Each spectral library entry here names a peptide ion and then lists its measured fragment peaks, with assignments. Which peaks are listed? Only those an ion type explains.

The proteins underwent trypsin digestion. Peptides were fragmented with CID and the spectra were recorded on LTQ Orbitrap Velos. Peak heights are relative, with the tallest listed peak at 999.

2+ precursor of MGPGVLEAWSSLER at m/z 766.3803
343.14 : 33 (b4)
414.22 : 135 (a5)
417.24 : 36 (y3)
442.21 : 359 (b5)
504.28 : 247 (y4)
527.30 : 51 (a6)
537.29 : 49 (b6-H2O)
555.30 : 224 (b6)
591.31 : 367 (y5)
663.35 : 30 (y12-H2O++)
666.32 : 63 (b7-H2O)
672.35 : 999 (y12++)
684.34 : 154 (b7)
700.86 : 183 (y13++)
737.36 : 110 (b8-H2O)
755.37 : 113 (b8)
777.39 : 286 (y6)
848.42 : 337 (y7)
923.44 : 37 (b9-H2O)
941.45 : 192 (b9)
977.47 : 457 (y8)
1028.48 : 89 (b10)
1090.55 : 841 (y9)
1189.63 : 59 (y10)
1246.64 : 34 (y11)
1357.64 : 39 (b13)
Match confidence: 99%

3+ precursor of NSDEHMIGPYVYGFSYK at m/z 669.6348
382.68 : 93 (y6++)
397.21 : 78 (y3)
414.17 : 36 (b7++)
432.22 : 64 (y7++)
491.21 : 43 (b9++)
544.28 : 110 (y4)
562.27 : 397 (y9++)
563.73 : 106 (b10-H2O++)
564.23 : 163 (b10-NH3++)
572.74 : 252 (b10++)
590.79 : 540 (y10++)
601.30 : 742 (y5)
613.27 : 149 (b11-H2O++)
613.76 : 317 (b11-NH3++)
622.27 : 901 (b11++)
647.33 : 42 (y11++)
694.80 : 54 (b12-H2O++)
695.29 : 124 (b12-NH3++)
703.80 : 285 (b12++)
714.25 : 45 (b6)
764.36 : 999 (y6)
805.85 : 60 (b14++)
810.31 : 33 (b7-NH3)
827.33 : 339 (b7)
863.42 : 270 (y7)
884.35 : 211 (b8)
903.41 : 242 (y15++)
1026.49 : 67 (y8)
1144.47 : 57 (b10)
1180.56 : 93 (y10)
1243.53 : 54 (b11)
Match confidence: 99%

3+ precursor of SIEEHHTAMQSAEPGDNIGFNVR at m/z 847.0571
388.23 : 18 (y3)
518.72 : 12 (b9++)
535.30 : 24 (y4)
535.77 : 12 (y10-H2O++)
536.26 : 19 (y10-NH3++)
544.78 : 521 (y10++)
582.76 : 84 (b10++)
592.32 : 194 (y5)
609.30 : 20 (y11++)
617.27 : 45 (b11-H2O++)
626.27 : 45 (b11++)
652.79 : 123 (b12-H2O++)
661.79 : 106 (b12++)
705.40 : 36 (y6)
717.31 : 88 (b13-H2O++)
726.31 : 999 (b13++)
733.33 : 15 (b6)
752.36 : 18 (y14++)
774.84 : 23 (b14++)
817.88 : 15 (y15++)
819.45 : 71 (y7)
905.41 : 19 (b8)
917.89 : 22 (b17++)
918.39 : 28 (b17++ 13C)
934.47 : 22 (y8)
965.43 : 12 (b18-H2O++)
974.43 : 84 (b18++)
991.49 : 35 (y9)
1036.45 : 28 (b9)
1071.52 : 13 (y10-NH3)
1076.47 : 28 (b20++)
1088.55 : 696 (y10)
1164.51 : 17 (b10)
1183.03 : 20 (b22++)
1183.53 : 36 (b22++ 13C)
1199.57 : 10 (y11-H2O)
1217.58 : 73 (y11)
1288.62 : 15 (y12)
1322.58 : 22 (b12)
1375.66 : 16 (y13)
1376.65 : 23 (y13 13C)
1451.62 : 183 (b13)
Match confidence: 99%

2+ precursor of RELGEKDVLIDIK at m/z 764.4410
260.20 : 299 (y2)
375.22 : 135 (y3)
488.30 : 72 (y4)
520.79 : 65 (b9++)
577.33 : 124 (b10++)
585.30 : 185 (b5)
601.39 : 78 (y5)
625.84 : 154 (b11-H2O++)
634.84 : 999 (b11++)
677.39 : 203 (y12-H2O++)
682.39 : 75 (b12-H2O++)
691.39 : 634 (b12++)
700.46 : 352 (y6)
713.40 : 124 (b6)
815.49 : 70 (y7)
828.42 : 455 (b7)
943.59 : 47 (y8)
1153.66 : 316 (b10)
1268.68 : 819 (b11)
Match confidence: 99%

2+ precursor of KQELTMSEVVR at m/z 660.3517
239.15 : 52 (b2-H2O)
240.13 : 61 (b2-NH3)
257.16 : 50 (b2)
258.11 : 27 (internal QE)
274.19 : 50 (y2)
368.19 : 32 (b3-H2O)
369.18 : 80 (b3-NH3)
371.19 : 32 (internal QEL)
373.26 : 123 (y3)
386.20 : 80 (b3)
482.26 : 34 (b4-NH3)
499.29 : 107 (b4)
502.30 : 63 (y4)
587.30 : 633 (y10-H2O++)
589.33 : 242 (y5)
596.30 : 498 (y10++)
600.34 : 77 (b5)
651.35 : 349 (prec-H2O++)
651.84 : 999 (prec-NH3++)
720.37 : 264 (y6)
731.37 : 80 (b6)
818.41 : 22 (b7)
821.42 : 352 (y7)
934.50 : 287 (y8)
947.45 : 92 (b8)
1046.52 : 28 (b9)
1063.54 : 449 (y9)
1145.59 : 104 (b10)
1174.58 : 85 (y10-NH3)
1191.60 : 687 (y10)
Match confidence: 99%